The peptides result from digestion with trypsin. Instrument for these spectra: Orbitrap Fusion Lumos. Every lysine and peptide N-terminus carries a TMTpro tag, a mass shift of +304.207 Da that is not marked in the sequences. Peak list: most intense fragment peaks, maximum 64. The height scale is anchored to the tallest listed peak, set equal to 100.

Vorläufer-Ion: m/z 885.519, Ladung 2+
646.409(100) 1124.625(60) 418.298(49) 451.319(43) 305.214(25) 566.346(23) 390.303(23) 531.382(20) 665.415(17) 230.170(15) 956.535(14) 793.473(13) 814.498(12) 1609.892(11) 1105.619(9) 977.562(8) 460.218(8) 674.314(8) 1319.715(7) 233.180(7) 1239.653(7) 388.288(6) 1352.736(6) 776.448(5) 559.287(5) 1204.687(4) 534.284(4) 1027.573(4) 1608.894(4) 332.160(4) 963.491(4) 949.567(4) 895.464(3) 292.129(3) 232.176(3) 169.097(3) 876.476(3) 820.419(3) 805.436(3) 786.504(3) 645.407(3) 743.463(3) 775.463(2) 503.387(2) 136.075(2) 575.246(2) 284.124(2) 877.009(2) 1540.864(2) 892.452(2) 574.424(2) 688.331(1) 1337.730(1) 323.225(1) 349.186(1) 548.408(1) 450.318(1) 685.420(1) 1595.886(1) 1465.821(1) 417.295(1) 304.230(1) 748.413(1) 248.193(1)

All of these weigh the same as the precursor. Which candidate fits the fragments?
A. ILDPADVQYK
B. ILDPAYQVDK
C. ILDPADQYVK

Which one? B, ILDPAYQVDK. Matches among the b and y ions: 12 for A, 18 for B and 12 for C.

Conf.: 99%
Annotation: 136.075 -> imm Y, 169.097 -> int. PA, 284.124 -> int. DPA, 292.129 -> int. YQ, 305.214 -> whole tag, 332.160 -> int. PAY, 390.303 -> a1, 418.298 -> b1, 451.319 -> y1, 460.218 -> int. PAYQ, 503.387 -> a2, 531.382 -> b2, 559.287 -> int. PAYQV, 566.346 -> y2, 646.409 -> b3, 665.415 -> y3, 674.314 -> int. PAYQVD, 743.463 -> b4, 775.463 -> y4-H2O, 776.448 -> y4-NH3, 786.504 -> a5, 793.473 -> y4, 814.498 -> b5, 877.009 -> parent-NH3 2+, 949.567 -> a6, 956.535 -> y5, 977.562 -> b6, 1027.573 -> y6, 1105.619 -> b7, 1124.625 -> y7, 1204.687 -> b8, 1239.653 -> y8, 1319.715 -> b9, 1352.736 -> y9